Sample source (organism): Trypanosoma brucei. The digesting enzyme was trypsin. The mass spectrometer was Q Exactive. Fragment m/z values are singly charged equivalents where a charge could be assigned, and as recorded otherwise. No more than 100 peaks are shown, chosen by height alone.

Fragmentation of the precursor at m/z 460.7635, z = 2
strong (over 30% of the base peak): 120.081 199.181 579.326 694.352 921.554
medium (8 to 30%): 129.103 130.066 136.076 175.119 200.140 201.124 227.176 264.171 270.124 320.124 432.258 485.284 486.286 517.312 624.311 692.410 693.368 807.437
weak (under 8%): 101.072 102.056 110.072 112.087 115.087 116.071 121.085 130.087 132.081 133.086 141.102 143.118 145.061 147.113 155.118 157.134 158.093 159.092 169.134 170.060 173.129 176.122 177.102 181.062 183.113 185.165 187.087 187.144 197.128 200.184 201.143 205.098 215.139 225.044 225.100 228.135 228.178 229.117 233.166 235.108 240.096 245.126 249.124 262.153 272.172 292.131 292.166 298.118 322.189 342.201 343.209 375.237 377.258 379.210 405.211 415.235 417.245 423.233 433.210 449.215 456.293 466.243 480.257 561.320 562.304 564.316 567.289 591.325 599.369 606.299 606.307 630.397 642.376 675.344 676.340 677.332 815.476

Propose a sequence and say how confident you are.
IIDFGLSR
Conf.: 99%
Close rivals: n/a

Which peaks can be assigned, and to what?
y1 175.12
y2 262.15
y3 375.24
y4 432.26
y5 579.33
y6 694.35
y7 807.44
b2 227.18
b3 342.20
y1-NH3 158.09
y2-NH3 245.13
y4-NH3 415.24
y5-H2O 561.32
y5-NH3 562.30
y6-H2O 676.34
y6-NH3 677.33
a2 199.18
LS-CO internal 173.13
FG-CO internal 177.10
LS-H2O internal 183.11
LS internal 201.12
FG internal 205.10
ID internal 229.12
DFG internal 320.12
FGLS internal 405.21
IDFG internal 433.21
imm(R-NH3) 112.09
imm(F) 120.08
imm(F) M+1 121.09
y1 M+1 176.12
a2 M+1 200.18
b2 M+1 228.18

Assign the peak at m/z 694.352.
Peak m/z 694.352 -> y6: the last 6 residues (DFGLSR), charge 1+.

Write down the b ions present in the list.
b2 and b3.

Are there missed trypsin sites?
The peptide contains none.